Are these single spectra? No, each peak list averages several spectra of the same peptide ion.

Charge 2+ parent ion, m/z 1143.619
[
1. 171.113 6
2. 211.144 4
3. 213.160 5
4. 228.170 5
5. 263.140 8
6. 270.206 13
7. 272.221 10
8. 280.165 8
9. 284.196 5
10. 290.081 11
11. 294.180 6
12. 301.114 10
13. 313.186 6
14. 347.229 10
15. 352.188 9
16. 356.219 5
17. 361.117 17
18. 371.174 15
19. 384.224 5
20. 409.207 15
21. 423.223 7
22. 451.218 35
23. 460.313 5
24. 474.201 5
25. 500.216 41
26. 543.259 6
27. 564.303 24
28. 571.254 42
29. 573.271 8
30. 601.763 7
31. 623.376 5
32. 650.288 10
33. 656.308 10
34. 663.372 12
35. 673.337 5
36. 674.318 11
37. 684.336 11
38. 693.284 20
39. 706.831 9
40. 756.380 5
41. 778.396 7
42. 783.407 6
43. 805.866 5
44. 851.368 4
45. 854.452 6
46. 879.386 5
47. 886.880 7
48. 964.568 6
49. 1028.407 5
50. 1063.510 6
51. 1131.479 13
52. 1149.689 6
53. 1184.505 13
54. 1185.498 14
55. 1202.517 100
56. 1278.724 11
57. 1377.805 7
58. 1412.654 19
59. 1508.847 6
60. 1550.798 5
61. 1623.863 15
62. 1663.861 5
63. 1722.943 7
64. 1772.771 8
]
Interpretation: Q[Gln->pyro-Glu]PLELVDMVEKLDLYITVKG
Confidence in the match: 90%
PTMs: cyclisation to pyroglutamate on Q1
Formula: C105H172N22O32S
Matched intensity: 20%
Taxon: Escherichia coli
Stretches of unproven order: Q1-E4, K11-G20
Labelled peaks: 294.180 [a(3)]; 423.223 [a(4)]; 451.218 [b(4)]; 564.303 [b(5)]; 663.372 [b(6)]; 778.396 [b(7)]; 1149.689 [y(10)]; 1278.724 [y(11)]; 1377.805 [y(12)]; 1508.847 [y(13)]; 1623.863 [y(14)]; 1722.943 [y(15)]

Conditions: The sample material stems from Escherichia coli. The method of fragmentation was HCD.